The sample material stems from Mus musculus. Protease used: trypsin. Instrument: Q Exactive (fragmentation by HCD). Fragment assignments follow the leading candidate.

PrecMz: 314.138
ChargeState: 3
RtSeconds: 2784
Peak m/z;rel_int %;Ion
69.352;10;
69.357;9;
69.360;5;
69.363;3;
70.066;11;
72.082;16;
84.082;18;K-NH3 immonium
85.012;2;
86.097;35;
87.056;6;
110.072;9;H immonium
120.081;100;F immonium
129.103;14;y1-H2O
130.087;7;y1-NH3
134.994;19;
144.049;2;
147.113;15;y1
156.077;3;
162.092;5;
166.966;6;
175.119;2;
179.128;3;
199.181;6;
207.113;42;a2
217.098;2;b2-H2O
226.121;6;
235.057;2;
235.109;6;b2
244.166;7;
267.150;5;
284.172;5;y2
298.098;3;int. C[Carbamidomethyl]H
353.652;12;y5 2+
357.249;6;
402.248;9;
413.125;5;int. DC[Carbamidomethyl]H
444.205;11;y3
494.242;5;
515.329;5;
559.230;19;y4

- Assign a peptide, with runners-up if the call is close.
  SFFDC[Carbamidomethyl]HK [very high, 99%]